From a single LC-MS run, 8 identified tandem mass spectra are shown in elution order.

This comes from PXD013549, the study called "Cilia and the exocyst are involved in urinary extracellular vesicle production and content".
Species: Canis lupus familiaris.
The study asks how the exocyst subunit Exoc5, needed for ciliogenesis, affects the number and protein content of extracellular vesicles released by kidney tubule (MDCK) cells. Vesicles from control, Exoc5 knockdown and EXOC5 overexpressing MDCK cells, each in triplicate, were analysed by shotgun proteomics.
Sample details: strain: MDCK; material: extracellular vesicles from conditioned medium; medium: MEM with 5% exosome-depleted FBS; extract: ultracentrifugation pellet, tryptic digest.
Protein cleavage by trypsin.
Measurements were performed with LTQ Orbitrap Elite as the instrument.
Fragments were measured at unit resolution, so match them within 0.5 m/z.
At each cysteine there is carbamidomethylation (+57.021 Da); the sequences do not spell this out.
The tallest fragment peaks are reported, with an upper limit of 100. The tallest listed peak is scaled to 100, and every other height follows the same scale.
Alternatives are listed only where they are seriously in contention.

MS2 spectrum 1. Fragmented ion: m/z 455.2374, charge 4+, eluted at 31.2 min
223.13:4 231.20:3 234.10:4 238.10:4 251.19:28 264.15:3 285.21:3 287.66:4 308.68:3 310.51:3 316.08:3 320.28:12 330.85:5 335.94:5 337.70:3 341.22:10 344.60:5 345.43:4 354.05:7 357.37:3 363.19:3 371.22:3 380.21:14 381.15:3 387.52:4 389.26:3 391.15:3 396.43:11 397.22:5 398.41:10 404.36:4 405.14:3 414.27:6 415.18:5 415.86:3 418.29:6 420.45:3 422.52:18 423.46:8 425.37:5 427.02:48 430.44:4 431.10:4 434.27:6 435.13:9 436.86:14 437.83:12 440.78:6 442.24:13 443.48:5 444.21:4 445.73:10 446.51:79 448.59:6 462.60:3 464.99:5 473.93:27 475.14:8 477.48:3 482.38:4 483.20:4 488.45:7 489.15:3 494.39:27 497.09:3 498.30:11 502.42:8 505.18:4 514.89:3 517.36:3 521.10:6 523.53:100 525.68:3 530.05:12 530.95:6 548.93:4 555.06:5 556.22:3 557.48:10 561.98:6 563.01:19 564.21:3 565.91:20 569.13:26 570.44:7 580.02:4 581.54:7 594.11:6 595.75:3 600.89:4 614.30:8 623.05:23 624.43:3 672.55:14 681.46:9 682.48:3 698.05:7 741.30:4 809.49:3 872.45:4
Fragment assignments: y6 (681.46), y6++ (341.22), y7 +Q (809.49), y8++ +H (473.93), y10++ +AL (565.91), y11++ +N (623.05), y12++ +V (672.55), y13+++ +H (494.39), y14+++ +S (523.53), b2 +LH (251.19), b8 (872.45), b8++ (436.86), b7++ or b10+++ (380.21), y15+++ or b10++ (569.13), y6 isotope (682.48)
Possible identities:
* LHSHVNALHQGPHTNR | confident
Matched intensity: 35% | Cleavages seen: 8 of 15 | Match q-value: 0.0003

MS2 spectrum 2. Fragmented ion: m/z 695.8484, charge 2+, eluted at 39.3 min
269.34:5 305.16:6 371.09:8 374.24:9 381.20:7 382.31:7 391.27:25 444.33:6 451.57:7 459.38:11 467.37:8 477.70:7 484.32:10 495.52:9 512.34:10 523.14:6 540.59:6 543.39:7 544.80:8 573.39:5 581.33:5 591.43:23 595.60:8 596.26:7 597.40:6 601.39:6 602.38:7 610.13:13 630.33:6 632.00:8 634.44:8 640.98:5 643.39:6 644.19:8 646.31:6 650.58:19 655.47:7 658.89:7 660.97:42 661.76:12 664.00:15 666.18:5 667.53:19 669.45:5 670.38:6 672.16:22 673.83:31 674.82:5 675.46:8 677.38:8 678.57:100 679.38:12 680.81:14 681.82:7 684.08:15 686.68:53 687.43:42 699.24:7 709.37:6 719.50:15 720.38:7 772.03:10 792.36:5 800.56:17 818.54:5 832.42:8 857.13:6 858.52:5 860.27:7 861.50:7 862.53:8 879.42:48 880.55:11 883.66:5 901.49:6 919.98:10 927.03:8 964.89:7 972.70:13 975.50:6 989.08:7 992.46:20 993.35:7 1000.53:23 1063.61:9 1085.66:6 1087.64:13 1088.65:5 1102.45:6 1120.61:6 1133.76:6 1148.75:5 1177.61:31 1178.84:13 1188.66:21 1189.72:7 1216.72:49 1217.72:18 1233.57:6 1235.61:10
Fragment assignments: y3 +SER (391.27), y5 +TV (591.43), y6 +Q (719.50), y7 +C (879.42), y8 +I (992.46), y9 +A (1063.61), y10 +G (1120.61), y11 +G (1177.61), y12++ +R (667.53), b6 (512.34), b8 +CQ (800.56), b9 +T (901.49), b10 +V (1000.53), b11 +S (1087.64), b12 +E (1216.72), y3-NH3 (374.24), y5-H2O (573.39), y7-NH3 (862.53), y8-NH3 (975.50), b5-H2O (381.20), b5-NH3 (382.31), b7-NH3 (655.47), a12 (1188.66), precursor-H2O++ (686.68), y6 isotope (720.38), y7 isotope (880.55), y8 isotope (993.35), b11 isotope (1088.65), b12 isotope (1217.72)
Possible identities:
* GRGGAICQTVSER | confident
Matched intensity: 39% | Cleavages seen: 12 of 12 | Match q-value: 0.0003

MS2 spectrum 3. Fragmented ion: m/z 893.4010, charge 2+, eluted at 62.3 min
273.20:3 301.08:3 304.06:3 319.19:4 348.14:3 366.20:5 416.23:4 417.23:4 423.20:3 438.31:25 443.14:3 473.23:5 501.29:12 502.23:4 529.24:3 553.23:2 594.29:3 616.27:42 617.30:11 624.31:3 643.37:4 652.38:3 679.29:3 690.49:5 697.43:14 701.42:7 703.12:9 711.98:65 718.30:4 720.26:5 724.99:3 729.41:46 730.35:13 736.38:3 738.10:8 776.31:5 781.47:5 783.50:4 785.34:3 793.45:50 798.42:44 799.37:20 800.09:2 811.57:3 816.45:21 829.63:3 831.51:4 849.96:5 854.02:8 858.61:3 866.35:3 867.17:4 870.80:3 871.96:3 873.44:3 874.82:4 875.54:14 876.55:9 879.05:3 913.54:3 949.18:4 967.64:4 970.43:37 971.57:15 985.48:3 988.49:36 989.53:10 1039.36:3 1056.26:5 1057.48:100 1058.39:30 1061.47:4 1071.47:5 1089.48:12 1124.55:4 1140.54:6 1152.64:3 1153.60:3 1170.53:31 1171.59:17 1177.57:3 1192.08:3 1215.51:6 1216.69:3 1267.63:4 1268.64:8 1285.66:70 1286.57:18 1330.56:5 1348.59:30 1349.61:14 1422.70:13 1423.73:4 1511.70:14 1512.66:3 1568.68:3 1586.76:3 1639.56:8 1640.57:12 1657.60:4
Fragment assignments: y3 +YQK (438.31), y4 +D (553.23), y6 +SG (697.43), y7 +T (798.42), y8 +D (913.54), y9 +G (970.43), y10 +S (1057.48), y10++ (529.24), y11 +I (1170.53), y12 +D (1285.66), y12++ (643.37), y13 +H (1422.70), y13++ (711.98), y14++ +Y (793.45), y15++ +L (849.96), b4 (501.29), b5 +D (616.27), b6 +I (729.41), b7 +S (816.45), b8 +G (873.44), b9 +D (988.49), b10 +T (1089.48), b13 +SGD (1348.59), b14 +Y (1511.70), y6-H2O (679.29), y7-NH3 (781.47), y11-H2O (1152.64), y12-H2O (1267.63), y12-NH3 (1268.64), y13-H2O++ (703.12), y14-NH3 (1568.68), b10-H2O (1071.47), b12-H2O (1215.51), b13-H2O (1330.56), a4 (473.23), a6 (701.42), b4 isotope (502.23), b5 isotope (617.30), b6 isotope (730.35), y7 isotope (799.37), y9 isotope (971.57), b9 isotope (989.53), y10 isotope (1058.39), y11 isotope (1171.59), b12-H2O isotope (1216.69), y12 isotope (1286.57), b13 isotope (1349.61), y13 isotope (1423.73), b14 isotope (1512.66)
Possible identities:
* SLYHDISGDTSGDYQK | confident
Matched intensity: 81% | Cleavages seen: 13 of 15 | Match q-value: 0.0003

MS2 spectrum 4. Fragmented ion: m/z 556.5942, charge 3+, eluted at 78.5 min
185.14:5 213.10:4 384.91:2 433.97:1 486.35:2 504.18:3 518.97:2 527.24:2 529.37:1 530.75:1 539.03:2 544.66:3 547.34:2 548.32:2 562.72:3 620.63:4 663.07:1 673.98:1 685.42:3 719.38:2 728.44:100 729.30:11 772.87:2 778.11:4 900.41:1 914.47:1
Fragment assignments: y7 (914.47), y9++ +PI (562.72), y10++ +D (620.63), y12++ +SE (728.44), y13++ +V (778.11), b2 +LV (213.10), a2 (185.14)
Possible identities:
* LVSEDPIDDGEWHR | fairly confident
Matched intensity: 74% | Cleavages seen: 5 of 13 | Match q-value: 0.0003

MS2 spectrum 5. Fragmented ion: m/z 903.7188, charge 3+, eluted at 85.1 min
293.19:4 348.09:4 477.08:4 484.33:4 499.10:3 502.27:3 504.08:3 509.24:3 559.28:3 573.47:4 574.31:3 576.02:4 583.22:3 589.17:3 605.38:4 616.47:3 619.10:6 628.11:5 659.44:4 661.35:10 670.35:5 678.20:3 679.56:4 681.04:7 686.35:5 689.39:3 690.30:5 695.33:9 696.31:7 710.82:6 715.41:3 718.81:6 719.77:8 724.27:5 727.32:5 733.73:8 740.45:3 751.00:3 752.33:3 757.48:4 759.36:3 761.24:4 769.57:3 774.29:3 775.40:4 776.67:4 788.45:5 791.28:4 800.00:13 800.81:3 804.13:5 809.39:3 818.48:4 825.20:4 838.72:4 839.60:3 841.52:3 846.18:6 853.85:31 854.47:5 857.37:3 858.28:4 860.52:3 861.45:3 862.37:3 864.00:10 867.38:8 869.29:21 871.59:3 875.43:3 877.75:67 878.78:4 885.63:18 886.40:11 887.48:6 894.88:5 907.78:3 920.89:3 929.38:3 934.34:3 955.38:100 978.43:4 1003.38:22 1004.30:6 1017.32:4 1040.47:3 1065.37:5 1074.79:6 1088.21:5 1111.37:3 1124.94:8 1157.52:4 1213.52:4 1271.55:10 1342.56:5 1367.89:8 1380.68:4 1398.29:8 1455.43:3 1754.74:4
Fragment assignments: y5 (695.33), y6 +Y (858.28), y7 +P (955.38), y10 +CGV (1271.55), y11 +A (1342.56), y15++ (853.85), b8 (1003.38), b10 +PG (1157.52), b14++ (800.00), b16 +GV (1754.74), b16++ (877.75), b16-H2O++ or b16-NH3++ (869.29), b8 isotope (1004.30)
Possible identities:
* NQYHDCNAPGPLACGVPYTCCVR | fairly confident
Matched intensity: 43% | Cleavages seen: 8 of 22 | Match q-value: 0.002

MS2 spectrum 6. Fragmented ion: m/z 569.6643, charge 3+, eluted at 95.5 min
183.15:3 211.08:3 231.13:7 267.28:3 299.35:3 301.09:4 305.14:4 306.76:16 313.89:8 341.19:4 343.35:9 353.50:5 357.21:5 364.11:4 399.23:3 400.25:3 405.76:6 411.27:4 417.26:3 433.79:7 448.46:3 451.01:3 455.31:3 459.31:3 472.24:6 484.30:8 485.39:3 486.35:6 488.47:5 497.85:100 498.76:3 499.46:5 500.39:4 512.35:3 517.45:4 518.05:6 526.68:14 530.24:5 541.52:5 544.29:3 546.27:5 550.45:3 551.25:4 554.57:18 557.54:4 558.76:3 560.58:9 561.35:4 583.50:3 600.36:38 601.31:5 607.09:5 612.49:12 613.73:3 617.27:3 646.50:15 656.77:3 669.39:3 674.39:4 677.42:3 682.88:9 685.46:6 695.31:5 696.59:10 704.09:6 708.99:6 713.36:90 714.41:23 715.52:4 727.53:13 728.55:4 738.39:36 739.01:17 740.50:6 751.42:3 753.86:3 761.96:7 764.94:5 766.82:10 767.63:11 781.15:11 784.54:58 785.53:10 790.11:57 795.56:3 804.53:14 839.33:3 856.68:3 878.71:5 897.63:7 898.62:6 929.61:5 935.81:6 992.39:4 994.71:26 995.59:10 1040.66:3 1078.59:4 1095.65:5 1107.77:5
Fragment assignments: y3 +PVK (343.35), y4 +R (499.46), y5 +L (612.49), y5++ (306.76), y6 +D (727.53), y7 +G (784.54), y8 +I (897.63), y9 +P (994.71), y9++ (497.85), y10 +L (1107.77), y10++ (554.57), y12++ +AL (646.50), y15++ +GDD (790.11), b6 (600.36), b7 +L (713.36), b8++ +P (405.76), b11 +IGD (1095.65), b13++ +LR (682.88), b4-NH3 (399.23), b15++ or y15-H2O++ (781.15), b6 isotope (601.31), b7 isotope (714.41), y6 isotope (728.55), y7 isotope (785.53), y9 isotope (995.59)
Possible identities:
* KGDDALLPIGDLRPVK | confident
Matched intensity: 58% | Cleavages seen: 10 of 15 | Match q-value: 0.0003 | Protein match: Intercellular adhesion molecule 1 (ICAM1, P33729)

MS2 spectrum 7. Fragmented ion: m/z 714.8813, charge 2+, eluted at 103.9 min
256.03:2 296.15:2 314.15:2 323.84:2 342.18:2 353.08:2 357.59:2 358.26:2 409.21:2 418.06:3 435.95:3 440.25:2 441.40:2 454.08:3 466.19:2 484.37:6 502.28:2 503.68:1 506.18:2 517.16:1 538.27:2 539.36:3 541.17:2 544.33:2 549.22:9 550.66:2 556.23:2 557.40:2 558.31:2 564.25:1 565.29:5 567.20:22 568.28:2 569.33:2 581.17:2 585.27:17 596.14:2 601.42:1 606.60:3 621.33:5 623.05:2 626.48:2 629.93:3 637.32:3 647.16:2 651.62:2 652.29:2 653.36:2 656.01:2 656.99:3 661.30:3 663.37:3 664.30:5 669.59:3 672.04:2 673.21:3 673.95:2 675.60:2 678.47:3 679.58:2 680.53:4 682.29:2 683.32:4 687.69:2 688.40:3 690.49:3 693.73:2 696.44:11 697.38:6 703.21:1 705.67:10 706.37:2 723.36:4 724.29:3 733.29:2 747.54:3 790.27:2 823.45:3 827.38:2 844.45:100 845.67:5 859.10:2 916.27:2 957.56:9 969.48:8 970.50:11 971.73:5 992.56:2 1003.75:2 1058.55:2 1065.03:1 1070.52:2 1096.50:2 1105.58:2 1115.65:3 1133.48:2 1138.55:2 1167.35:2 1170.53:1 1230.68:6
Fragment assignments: y6 (690.49), y8 +PG (844.45), y9 +L (957.56), y10 +T (1058.55), y11 +G (1115.65), y12 +D (1230.68), b6 (585.27), b11 (1070.52), y3-NH3 (342.18), y11-H2O++ (549.22), b4-H2O (353.08), b6-H2O (567.20), b7-H2O (664.30), a6 (557.40), precursor-H2O++ (705.67)
Possible identities:
* TPDGTLPGSLMLAR | confident
Matched intensity: 46% | Cleavages seen: 7 of 13 | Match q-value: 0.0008

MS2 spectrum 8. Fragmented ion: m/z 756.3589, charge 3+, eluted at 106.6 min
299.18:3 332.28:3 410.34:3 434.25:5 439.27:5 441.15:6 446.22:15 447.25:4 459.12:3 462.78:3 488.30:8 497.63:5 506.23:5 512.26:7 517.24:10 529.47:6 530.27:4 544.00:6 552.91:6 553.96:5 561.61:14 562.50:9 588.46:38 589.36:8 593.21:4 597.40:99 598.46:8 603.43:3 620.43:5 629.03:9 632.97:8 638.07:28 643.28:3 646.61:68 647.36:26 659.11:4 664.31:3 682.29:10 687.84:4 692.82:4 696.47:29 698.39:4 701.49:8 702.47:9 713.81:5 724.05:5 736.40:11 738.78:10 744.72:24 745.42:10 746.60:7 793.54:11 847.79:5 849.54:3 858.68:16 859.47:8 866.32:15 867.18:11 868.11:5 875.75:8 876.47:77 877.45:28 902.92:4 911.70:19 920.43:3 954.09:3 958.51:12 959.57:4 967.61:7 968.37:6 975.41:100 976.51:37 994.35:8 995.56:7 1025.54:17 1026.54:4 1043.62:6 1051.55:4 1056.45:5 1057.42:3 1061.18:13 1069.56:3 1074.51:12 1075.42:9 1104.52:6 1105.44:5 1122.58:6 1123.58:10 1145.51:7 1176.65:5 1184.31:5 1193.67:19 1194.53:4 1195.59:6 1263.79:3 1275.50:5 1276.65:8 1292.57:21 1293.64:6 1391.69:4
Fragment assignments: y3 +NAK (332.28), y4 +N (446.22), y5 +A (517.24), y8 +DDE (876.47), y9 +V (975.41), y10 +V (1074.51), y11 +A (1145.51), y13++ +QQ (701.49), y15++ +AL (793.54), b3 +QFY (439.27), b5 +DQ (682.29), b7 +AL (866.32), b8 +Q (994.35), b9 +Q (1122.58), b10 +A (1193.67), b10++ (597.40), b11 +V (1292.57), b12 +V (1391.69), b12++ (696.47), b16++ (911.70), b18++ +NN (1025.54), y9-NH3 (958.51), b5-H2O (664.31), b6-NH3 (736.40), b9-H2O (1104.52), b10-H2O++ (588.46), y6 or b11++ (646.61), b19++ or y19-H2O++ (1061.18), y4 isotope (447.25), y8 isotope (877.45), y9-NH3 isotope (959.57), y9 isotope (976.51), y10 isotope (1075.42), b10 isotope (1194.53), b11 isotope (1293.64)
Possible identities:
* QFYDQALQQAVVDDEANNAK | confident
Matched intensity: 62% | Cleavages seen: 12 of 19 | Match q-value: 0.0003